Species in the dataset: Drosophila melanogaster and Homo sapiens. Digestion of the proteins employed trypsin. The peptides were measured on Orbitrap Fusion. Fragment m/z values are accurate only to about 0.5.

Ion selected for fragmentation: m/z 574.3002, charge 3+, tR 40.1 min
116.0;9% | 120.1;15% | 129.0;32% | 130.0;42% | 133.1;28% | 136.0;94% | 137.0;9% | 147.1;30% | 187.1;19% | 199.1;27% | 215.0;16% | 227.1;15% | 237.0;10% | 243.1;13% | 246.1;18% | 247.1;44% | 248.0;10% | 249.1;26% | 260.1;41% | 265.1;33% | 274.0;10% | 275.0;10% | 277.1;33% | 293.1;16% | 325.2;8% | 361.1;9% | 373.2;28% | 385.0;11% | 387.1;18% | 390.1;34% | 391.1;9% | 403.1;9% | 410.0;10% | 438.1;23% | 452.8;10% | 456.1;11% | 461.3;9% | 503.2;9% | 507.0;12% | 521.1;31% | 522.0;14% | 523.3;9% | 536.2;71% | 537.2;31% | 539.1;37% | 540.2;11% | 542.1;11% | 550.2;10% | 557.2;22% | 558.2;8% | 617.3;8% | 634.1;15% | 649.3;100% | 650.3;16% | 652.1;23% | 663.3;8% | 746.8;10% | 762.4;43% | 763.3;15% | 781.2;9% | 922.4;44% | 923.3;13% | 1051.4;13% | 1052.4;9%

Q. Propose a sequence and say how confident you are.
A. EYYTLEC[Carbamidomethyl]LLYLLK, firm

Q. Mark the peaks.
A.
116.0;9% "unassigned" | 120.1;15% "unassigned" | 129.0;32% "y1-H2O" | 130.0;42% "unassigned" | 133.1;28% "unassigned" | 136.0;94% "Y immonium" | 137.0;9% "unassigned" | 147.1;30% "y1" | 187.1;19% "y3++" | 199.1;27% "unassigned" | 215.0;16% "unassigned" | 227.1;15% "unassigned" | 237.0;10% "unassigned" | 243.1;13% "unassigned" | 246.1;18% "unassigned" | 247.1;44% "unassigned" | 248.0;10% "unassigned" | 249.1;26% "unassigned" | 260.1;41% "y2" | 265.1;33% "a2" | 274.0;10% "unassigned" | 275.0;10% "unassigned" | 277.1;33% "unassigned" | 293.1;16% "b2" | 325.2;8% "y5++" | 361.1;9% "unassigned" | 373.2;28% "y3" | 385.0;11% "unassigned" | 387.1;18% "unassigned" | 390.1;34% "unassigned" | 391.1;9% "unassigned" | 403.1;9% "unassigned" | 410.0;10% "unassigned" | 438.1;23% "b3-H2O" | 452.8;10% "unassigned" | 456.1;11% "b3" | 461.3;9% "unassigned" | 503.2;9% "unassigned" | 507.0;12% "unassigned" | 521.1;31% "unassigned" | 522.0;14% "unassigned" | 523.3;9% "unassigned" | 536.2;71% "y4" | 537.2;31% "y4 iso1" | 539.1;37% "b4-H2O" | 540.2;11% "b4-H2O iso1" | 542.1;11% "unassigned" | 550.2;10% "unassigned" | 557.2;22% "b4" | 558.2;8% "b4 iso1" | 617.3;8% "unassigned" | 634.1;15% "unassigned" | 649.3;100% "y5" | 650.3;16% "y5 iso1" | 652.1;23% "unassigned" | 663.3;8% "unassigned" | 746.8;10% "unassigned" | 762.4;43% "y6" | 763.3;15% "y6 iso1" | 781.2;9% "b6-H2O" | 922.4;44% "y7" | 923.3;13% "y7 iso1" | 1051.4;13% "y8" | 1052.4;9% "y8 iso1"

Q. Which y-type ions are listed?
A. y1, y2, y3, y4, y5, y6, y7 and y8.

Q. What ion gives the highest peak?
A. mz=649.3; ion=y5; description=the last 5 residues (LYLLK), charge 1+

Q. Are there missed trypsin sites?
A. No site was missed.